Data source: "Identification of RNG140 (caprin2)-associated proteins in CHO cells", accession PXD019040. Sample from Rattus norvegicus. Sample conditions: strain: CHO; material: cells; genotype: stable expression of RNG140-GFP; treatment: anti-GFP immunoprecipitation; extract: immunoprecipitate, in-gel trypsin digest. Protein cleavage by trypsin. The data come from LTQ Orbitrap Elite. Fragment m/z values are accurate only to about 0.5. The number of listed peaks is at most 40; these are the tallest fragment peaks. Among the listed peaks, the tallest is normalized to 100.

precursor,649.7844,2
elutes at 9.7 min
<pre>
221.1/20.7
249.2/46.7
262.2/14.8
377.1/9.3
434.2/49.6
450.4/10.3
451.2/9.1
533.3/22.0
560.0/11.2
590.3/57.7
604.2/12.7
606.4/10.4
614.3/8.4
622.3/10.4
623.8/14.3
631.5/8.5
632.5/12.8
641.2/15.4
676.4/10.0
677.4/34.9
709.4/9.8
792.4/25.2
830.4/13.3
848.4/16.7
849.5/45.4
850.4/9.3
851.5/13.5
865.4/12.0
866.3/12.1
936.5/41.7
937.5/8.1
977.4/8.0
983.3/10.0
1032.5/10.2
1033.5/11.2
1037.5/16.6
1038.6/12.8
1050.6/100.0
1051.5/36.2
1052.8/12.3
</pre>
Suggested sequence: TFNSGDSGVGDSR
Confidence: confident, 99%
Modified residues: none
Molecular formula: C51H79N17O23
Precursor error: +0.6 ppm
Explained intensity: 78%
Bonds covered: 10 of 12
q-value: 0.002
Protein match: Caprin family member 2 (Caprin2, A0ABK0M449)
Neutral mass: 1297.554 Da
Specificity: one end was not made by the enzyme
Peak annotations: 221.1 -> a2, 249.2 -> b2, 262.2 -> y2, 377.1 -> y3, 434.2 -> y4, 450.4 -> b4, 533.3 -> y5, 590.3 -> y6, 604.2 -> b6-H2O, 622.3 -> b6, 677.4 -> y7, 709.4 -> b7, 792.4 -> y8, 848.4 -> b9-NH3, 849.5 -> y9, 850.4 -> y9 isotope, 865.4 -> b9, 936.5 -> y10, 937.5 -> y10 isotope, 1032.5 -> y11-H2O, 1037.5 -> b11, 1038.6 -> b11 isotope, 1050.6 -> y11, 1051.5 -> y11 isotope